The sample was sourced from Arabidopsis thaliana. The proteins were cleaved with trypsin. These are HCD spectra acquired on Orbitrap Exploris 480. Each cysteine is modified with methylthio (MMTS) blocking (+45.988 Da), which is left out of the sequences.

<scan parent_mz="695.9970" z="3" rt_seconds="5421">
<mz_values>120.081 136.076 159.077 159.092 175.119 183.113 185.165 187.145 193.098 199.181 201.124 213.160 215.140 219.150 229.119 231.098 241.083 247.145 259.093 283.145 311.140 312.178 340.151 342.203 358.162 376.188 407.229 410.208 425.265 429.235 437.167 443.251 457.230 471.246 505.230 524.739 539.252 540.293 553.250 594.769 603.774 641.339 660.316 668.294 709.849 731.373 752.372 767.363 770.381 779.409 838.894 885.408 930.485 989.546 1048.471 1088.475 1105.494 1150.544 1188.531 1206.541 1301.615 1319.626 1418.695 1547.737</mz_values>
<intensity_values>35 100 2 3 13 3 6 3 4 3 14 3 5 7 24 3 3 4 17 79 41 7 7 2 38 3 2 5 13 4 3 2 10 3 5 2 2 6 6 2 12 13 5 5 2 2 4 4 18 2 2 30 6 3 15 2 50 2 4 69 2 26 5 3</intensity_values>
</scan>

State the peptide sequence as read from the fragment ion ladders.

The neutral mass of the precursor (m/z 695.9970, 3+) is 2084.969 Da.

For the y series, read from the C-terminus and start from water plus a proton (19.018):
y1 175.119: +156.101 = R
y2 312.178: +137.059 = H
y3 425.265: +113.087 = L/I
y4 540.293: +115.028 = D
y5 641.339: +101.046 = T
y6 770.381: +129.042 = E
y7 885.408: +115.027 = D
y8 1048.471: +163.063 = Y
y9 1105.494: +57.023 = G
y10 1206.541: +101.047 = T
y11 1319.626: +113.085 = L/I
y12 1418.695: +99.069 = V
y13 1547.737: +129.042 = E
Mass difference, last y ion to MH+: 538.24 = a gap, left open

b series, N-terminal end first, starting from the mass of a proton (1.007):
b2 311.140: +310.133 = possibly F + Y (order not shown)
b3 410.208: +99.068 = V
b4 539.252: +129.044 = E
b5 668.294: +129.042 = E
b6 767.363: +99.069 = V

Together the steps give (310.133 Da)VEEVLTGYDETDLHR, with each open stretch written as its mass. Read L as L or I.

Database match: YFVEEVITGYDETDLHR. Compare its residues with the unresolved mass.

310.133 Da is YF, whose residues add up to 310.132.
Peptide mass: 2084.969 Da (calculated).

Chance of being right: 0.99
Peak identities: [(120.081, "Imm-F"), (136.076, "Imm-Y"), (159.077, "int. TG"), (175.119, "y1"), (185.165, "int. VI-28"), (187.145, "int. IT-28"), (201.124, "int. VE-28"), (213.160, "int. VI"), (215.140, "int. IT"), (219.150, "int. FV-28"), (229.119, "int. VE"), (231.098, "int. ET"), (241.083, "int. EE-18"), (247.145, "int. FV"), (259.093, "int. EE"), (283.145, "a2"), (311.140, "b2"), (312.178, "y2"), (340.151, "int. VEE-18"), (342.203, "int. EVI"), (358.162, "int. VEE"), (376.188, "int. FVE"), (410.208, "b3"), (425.265, "y3"), (437.167, "int. TGYD"), (443.251, "int. EVIT"), (457.230, "int. VEEV"), (471.246, "int. EEVI"), (505.230, "int. FVEE"), (524.739, "y8(2+)"), (539.252, "b4"), (540.293, "y4"), (553.250, "y9(2+)"), (594.769, "y10-18(2+)"), (603.774, "y10(2+)"), (641.339, "y5"), (660.316, "y11(2+)"), (668.294, "b5"), (709.849, "y12(2+)"), (752.372, "y6-18"), (767.363, "b6"), (770.381, "y6"), (838.894, "y14(2+)"), (885.408, "y7"), (1048.471, "y8"), (1088.475, "y9-17"), (1105.494, "y9"), (1188.531, "y10-18"), (1206.541, "y10"), (1301.615, "y11-18"), (1319.626, "y11"), (1418.695, "y12"), (1547.737, "y13")]